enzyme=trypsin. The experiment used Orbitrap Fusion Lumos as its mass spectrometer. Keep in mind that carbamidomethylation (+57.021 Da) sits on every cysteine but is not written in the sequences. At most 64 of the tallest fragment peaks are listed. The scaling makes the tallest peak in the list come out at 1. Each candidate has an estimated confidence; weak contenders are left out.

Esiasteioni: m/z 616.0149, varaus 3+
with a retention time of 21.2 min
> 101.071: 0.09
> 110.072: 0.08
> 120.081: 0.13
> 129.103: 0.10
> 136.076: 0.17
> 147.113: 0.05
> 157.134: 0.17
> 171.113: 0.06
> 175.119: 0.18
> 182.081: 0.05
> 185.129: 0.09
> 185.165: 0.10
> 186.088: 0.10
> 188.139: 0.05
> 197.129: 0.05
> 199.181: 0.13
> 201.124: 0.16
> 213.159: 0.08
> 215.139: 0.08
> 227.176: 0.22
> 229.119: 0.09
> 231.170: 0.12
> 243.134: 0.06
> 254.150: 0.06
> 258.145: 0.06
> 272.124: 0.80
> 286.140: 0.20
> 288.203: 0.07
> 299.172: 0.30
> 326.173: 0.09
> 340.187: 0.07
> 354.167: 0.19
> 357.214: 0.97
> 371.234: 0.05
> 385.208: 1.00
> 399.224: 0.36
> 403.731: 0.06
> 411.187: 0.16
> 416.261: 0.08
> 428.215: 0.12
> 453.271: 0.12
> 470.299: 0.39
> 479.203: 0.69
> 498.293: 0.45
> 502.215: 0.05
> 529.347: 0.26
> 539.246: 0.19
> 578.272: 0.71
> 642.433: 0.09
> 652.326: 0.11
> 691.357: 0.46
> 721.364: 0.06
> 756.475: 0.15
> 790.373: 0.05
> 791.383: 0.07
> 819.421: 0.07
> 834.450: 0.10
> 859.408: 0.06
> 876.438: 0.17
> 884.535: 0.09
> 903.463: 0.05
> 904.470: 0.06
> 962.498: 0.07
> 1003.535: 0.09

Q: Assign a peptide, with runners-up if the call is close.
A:
#1 ALEVHNGLQQNILQIR 0.99

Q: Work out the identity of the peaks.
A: 529.347 y4 | 175.119 y1 | 157.134 a2 | 756.475 y6 | 834.450 b8 | 101.071 imm. Q | 884.535 y7 | 185.129 b2 | 642.433 y5 | 416.261 y3 | 110.072 imm. H | 288.203 y2 | 962.498 b9 | 721.364 b7